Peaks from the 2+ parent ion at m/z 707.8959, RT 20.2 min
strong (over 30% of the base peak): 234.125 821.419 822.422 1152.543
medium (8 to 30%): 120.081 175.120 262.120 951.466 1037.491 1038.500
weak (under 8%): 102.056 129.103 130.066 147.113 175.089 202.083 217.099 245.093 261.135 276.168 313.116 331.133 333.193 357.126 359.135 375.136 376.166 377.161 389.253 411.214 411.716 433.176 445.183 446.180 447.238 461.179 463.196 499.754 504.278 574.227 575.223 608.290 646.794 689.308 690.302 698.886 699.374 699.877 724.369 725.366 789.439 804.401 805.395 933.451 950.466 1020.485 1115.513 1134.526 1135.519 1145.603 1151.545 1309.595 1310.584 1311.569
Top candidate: LRENLSPSVIMR
Conf.: 0.90
Competing matches: none found
PTMs: none | Molecular formula: C60H107N19O18S | Calculated mass: 1413.7762 Da | Explained intensity: 5% | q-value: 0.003 | Protein: aminodeoxychorismate synthase (DEACI_1827, A0A8S0WNA5) | Taxon: Acididesulfobacillus acetoxydans | Measured neutral mass: 1413.777 Da | Order taken from the database: L1-R2, E3-L5, S6-M11
Peak identities:
102.056 E immonium
175.120 y1+
698.886 precursor-H2O++
699.374 precursor-NH3++
699.877 precursor-NH3++ isotope
789.439 y7+
1145.603 y10+
Probably co-isolated: NFNSEPGYDLTR/2 at m/z 706.83, with b2+ 262.120, y2+ 276.168, y3+ 389.253, b4+ 463.196, y4+ 504.278, y7+ 821.419, y9+ 1037.491

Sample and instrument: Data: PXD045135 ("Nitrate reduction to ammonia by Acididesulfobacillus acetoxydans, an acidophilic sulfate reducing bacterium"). Biological source: Acididesulfobacillus acetoxydans. Recorded for this sample: strain: DSM 29876; material: cells; medium: anoxic basal medium with glycerol and yeast extract; time: mid-exponential phase; treatment: nitrate as electron acceptor (20 mM nitrate). The digest was prepared with trypsin. Acquired on Orbitrap Exploris 480 with HCD.